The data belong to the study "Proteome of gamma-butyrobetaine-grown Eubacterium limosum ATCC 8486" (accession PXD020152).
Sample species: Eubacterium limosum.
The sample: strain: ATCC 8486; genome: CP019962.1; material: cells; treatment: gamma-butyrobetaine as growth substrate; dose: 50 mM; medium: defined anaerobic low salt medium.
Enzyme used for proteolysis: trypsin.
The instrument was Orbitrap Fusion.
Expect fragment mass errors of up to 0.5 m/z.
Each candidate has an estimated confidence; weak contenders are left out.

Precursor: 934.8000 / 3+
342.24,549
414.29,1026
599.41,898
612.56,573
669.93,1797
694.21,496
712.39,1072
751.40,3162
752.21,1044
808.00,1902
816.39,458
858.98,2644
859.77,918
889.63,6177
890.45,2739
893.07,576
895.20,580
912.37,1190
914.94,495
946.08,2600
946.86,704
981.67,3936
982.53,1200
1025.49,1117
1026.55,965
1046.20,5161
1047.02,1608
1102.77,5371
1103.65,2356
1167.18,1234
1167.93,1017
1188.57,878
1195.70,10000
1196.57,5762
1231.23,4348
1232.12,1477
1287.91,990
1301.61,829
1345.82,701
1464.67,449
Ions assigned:
| m/z | ion |
|---|---|
| 414.29 | y_4 |
| 816.39 | y_8 |
| 612.56 | y_12 2+ |
| 669.93 | y_13 2+ |
| 751.40 | y_14 2+ |
| 808.00 | y_15 2+ |
| 889.63 | y_16 2+ |
| 946.08 | y_17 2+ |
| 981.67 | y_18 2+ |
| 1046.20 | y_19 2+ |
| 1102.77 | y_20 2+ |
| 1167.18 | y_21 2+ |
| 1195.70 | y_22 2+ |
| 1231.23 | y_23 2+ |
| 1287.91 | y_24 2+ |
| 858.98 | y_24 3+ |
| 342.24 | b_3 |
| 599.41 | b_6 |
| 712.39 | b_7 |
| 912.37 | b_9 |
| 1025.49 | b_10 |
| 1188.57 | b_11 |
| 1301.61 | b_12 |
| 1464.67 | b_13 |
| 694.21 | b_7-H2O |
Call: LDLAGELEAIYLYDAHAQATDDPVAK
ID confidence: high
Not ruled out: none found
Mods: none
Monoisotopic mass: 2801.3760 Da
Explained intensity: 73%
Cleavages seen: 15 of 25
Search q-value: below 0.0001